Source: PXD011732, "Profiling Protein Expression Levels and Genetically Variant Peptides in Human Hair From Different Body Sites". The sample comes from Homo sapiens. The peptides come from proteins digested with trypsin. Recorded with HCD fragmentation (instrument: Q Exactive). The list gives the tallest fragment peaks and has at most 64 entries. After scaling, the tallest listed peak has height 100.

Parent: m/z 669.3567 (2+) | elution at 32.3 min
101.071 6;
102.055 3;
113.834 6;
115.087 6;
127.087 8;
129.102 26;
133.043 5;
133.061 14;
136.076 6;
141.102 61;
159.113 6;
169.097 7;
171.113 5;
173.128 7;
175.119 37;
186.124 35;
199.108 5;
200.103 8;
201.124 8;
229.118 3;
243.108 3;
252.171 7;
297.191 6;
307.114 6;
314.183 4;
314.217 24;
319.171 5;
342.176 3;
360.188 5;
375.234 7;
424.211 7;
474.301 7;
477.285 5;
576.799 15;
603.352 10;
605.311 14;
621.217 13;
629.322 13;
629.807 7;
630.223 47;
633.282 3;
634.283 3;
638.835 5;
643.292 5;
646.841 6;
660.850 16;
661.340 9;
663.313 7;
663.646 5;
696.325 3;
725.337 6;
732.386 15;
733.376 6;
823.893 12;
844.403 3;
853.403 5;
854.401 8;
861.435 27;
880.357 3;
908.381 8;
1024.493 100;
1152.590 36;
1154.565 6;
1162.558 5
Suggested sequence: (cam)-KKYEEEVSLR [0.75]; K(cam)KYEEEVSLR [0.10]
Same sequence; the site is what is uncertain.
Measured neutral mass: 1336.699 Da
Peak identities (top candidate):
101.071 6 [n/a];
102.055 3 [imm(E)];
113.834 6 [n/a];
115.087 6 [n/a];
127.087 8 [n/a];
129.102 26 [n/a];
133.043 5 [n/a];
133.061 14 [n/a];
136.076 6 [imm(Y)];
141.102 61 [n/a];
159.113 6 [n/a];
169.097 7 [n/a];
171.113 5 [n/a];
173.128 7 [internal-SL-CO];
175.119 37 [y1];
186.124 35 [b1];
199.108 5 [n/a];
200.103 8 [n/a];
201.124 8 [internal-SL];
229.118 3 [internal-EV];
243.108 3 [n/a];
252.171 7 [n/a];
297.191 6 [b2-NH3];
307.114 6 [n/a];
314.183 4 [n/a];
314.217 24 [b2];
319.171 5 [n/a];
342.176 3 [n/a];
360.188 5 [n/a];
375.234 7 [y3];
424.211 7 [n/a];
474.301 7 [y4];
477.285 5 [b3];
576.799 15 [y9++];
603.352 10 [y5];
605.311 14 [n/a];
621.217 13 [n/a];
629.322 13 [n/a];
629.807 7 [n/a];
630.223 47 [n/a];
633.282 3 [n/a];
634.283 3 [n/a];
638.835 5 [n/a];
643.292 5 [n/a];
646.841 6 [n/a];
660.850 16 [parent-NH3++];
661.340 9 [n/a];
663.313 7 [n/a];
663.646 5 [n/a];
696.325 3 [n/a];
725.337 6 [n/a];
732.386 15 [y6];
733.376 6 [n/a];
823.893 12 [n/a];
844.403 3 [y7-NH3];
853.403 5 [n/a];
854.401 8 [n/a];
861.435 27 [y7];
880.357 3 [n/a];
908.381 8 [n/a];
1024.493 100 [y8];
1152.590 36 [y9];
1154.565 6 [n/a];
1162.558 5 [n/a]